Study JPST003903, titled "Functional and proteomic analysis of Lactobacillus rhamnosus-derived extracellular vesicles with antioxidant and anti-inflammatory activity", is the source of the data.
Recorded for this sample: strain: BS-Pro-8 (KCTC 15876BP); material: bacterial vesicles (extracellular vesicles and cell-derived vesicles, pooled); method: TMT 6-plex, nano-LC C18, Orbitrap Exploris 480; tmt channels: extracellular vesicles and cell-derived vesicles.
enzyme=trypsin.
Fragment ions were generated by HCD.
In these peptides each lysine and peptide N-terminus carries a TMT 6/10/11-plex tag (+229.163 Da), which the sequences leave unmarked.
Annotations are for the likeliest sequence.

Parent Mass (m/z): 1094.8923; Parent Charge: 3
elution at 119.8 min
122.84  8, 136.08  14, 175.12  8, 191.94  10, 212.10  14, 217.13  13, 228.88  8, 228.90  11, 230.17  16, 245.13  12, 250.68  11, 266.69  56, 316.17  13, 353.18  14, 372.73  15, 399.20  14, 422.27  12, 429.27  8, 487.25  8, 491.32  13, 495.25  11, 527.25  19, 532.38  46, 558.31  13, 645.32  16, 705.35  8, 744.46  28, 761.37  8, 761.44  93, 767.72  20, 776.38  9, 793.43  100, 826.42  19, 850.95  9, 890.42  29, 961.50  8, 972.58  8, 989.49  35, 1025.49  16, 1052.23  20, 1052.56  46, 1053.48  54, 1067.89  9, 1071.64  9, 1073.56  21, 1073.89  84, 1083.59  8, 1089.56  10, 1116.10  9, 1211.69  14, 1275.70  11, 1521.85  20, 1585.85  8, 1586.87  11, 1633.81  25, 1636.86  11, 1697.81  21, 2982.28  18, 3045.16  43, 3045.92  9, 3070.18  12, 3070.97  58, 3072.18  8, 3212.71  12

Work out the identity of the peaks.
y(1) +R 175.12, y(2) +K 532.38, y(2)++ 266.69, y(4) +PD 744.46, y(4)++ 372.73, y(5)++ +V 422.27, y(6) +E 972.58, y(7) +V 1071.64, y(9) +GM[+15.9949] 1275.70, y(12) +PNV 1585.85, y(12)++ 793.43, y(13)++ +D 850.95, b(3) +AGA 429.27, b(4) +E 558.31, b(5) +M[+15.9949] 705.35, b(6) +A 776.38, b(7) +N 890.42, b(8) +Y 1053.48, b(14) 1697.81, y(9)-CH4SO 1211.69, y(12)-CH4SO++ 761.44, b(7)-CH4SO 826.42, b(8)-CH4SO 989.49, b(14)-CH4SO 1633.81, a(8) 1025.49, precursor-CH4SO+++ 1073.56, int. PFA 316.17, int. PFATID 645.32, imm Y 136.08, whole tag 230.17

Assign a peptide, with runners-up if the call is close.
- AGAEM[+15.9949]ANYPFATIDPNVGM[+15.9949]VEVPDKR, 0.99

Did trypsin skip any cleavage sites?
1, namely after K25.

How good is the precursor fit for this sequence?
The m/z should be 1094.8895 in theory, so the error is +2.6 ppm.

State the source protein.
Ribosome-binding ATPase YchF (ychF, A0A0D6U9B0), residues 25 to 50.

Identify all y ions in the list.
y1, y2, y4, y5, y6, y7, y9, y12 and y13.